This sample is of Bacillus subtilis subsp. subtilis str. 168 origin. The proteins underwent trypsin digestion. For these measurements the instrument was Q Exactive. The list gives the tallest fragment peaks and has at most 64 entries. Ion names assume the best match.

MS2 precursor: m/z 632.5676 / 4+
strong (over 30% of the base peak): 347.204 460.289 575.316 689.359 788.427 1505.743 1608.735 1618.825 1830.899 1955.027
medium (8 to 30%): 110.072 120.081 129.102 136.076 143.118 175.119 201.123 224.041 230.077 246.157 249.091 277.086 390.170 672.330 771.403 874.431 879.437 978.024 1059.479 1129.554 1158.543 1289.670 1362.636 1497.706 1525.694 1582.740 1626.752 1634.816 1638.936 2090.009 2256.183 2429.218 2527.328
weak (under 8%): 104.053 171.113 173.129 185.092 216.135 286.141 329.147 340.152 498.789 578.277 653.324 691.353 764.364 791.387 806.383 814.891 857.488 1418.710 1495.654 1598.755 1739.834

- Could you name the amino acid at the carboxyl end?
  Arginine, written R.

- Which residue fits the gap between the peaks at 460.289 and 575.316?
  For a gap of 115.027, the match is aspartate (D), with residue mass 115.027.

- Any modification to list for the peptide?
  No modifications to list.

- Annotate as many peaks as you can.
  175.119 y1, 246.157 y2, 347.204 y3, 460.289 y4, 575.316 y5, 689.359 y6, 788.427 y7, 201.123 b2, 1059.479 b9, 1158.543 b10, 1362.636 b12, 1525.694 b13, 1626.752 b14, 1739.834 b15, 672.330 y6-NH3, 771.403 y7-NH3, 1608.735 b14-H2O, 173.129 a2, 1497.706 a13, 1598.755 a14, 216.135 int. SK, 230.077 int. ND, 329.147 int. VND, 110.072 imm. H, 120.081 imm. F, 136.076 imm. Y

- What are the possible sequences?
  ISKEDAYDHVFGYTIVNDITAR (prob. 99%)

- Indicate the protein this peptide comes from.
  Oxaloacetate tautomerase YisK (yisK, O06724), residues 162 to 183.

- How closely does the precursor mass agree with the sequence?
  Expected m/z 632.5670; deviation +0.9 ppm.

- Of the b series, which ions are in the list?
  b2, b9, b10, b12, b13, b14 and b15.

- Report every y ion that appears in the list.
  y1, y2, y3, y4, y5, y6 and y7.